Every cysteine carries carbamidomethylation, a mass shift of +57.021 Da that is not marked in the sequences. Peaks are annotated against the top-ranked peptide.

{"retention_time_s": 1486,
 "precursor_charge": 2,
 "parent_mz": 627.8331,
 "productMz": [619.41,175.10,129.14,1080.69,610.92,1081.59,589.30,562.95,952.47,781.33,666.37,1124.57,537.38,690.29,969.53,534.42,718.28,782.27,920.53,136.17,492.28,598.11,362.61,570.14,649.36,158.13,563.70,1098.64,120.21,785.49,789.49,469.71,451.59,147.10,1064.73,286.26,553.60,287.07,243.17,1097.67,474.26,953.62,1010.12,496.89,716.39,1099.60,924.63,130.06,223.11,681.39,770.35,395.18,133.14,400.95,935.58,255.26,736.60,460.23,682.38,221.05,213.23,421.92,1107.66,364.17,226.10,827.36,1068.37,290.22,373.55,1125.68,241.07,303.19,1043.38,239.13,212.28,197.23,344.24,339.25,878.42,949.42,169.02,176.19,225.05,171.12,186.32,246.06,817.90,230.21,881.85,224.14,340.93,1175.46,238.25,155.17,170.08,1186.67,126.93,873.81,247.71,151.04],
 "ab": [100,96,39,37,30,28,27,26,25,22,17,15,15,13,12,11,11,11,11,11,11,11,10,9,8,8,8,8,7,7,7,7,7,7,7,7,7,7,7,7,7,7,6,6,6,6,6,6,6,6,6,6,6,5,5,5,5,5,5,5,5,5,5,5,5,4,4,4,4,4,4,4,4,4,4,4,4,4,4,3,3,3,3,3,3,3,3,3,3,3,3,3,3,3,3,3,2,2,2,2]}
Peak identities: 175.10: y1, 303.19: y2, 537.38: y4, 666.37: y5, 781.33: y6, 171.12: b2, 474.26: b4, 589.30: b5, 718.28: b6, 789.49: b7, 952.47: b8, 1080.69: b9, 158.13: y1-NH3, 649.36: y5-NH3, 920.53: y7-NH3, 1124.57: y9-NH3, 290.22: a3, 120.21: imm F, 136.17: imm Y, 782.27: y6 isotope, 953.62: b8 isotope, 1081.59: b9 isotope, 1125.68: y9-NH3 isotope
Top candidate: IGFRDEAYKR
Match probability: 0.99
Species: Mycolicibacterium smegmatis
Stretches of unproven order: I1-G2, F3-R4

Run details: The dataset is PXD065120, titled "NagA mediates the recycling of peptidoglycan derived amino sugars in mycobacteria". The sample derives from Mycolicibacterium smegmatis. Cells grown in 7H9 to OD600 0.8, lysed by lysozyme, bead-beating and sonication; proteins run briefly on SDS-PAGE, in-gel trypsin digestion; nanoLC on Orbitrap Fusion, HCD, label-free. Sample details: material: whole cells; medium: Middlebrook 7H9; time: mid-exponential phase (OD600 0.8); genotype: wild type. The proteins underwent trypsin digestion. Acquired on Orbitrap Fusion. Fragment masses are of low resolution, good to about 0.5 m/z.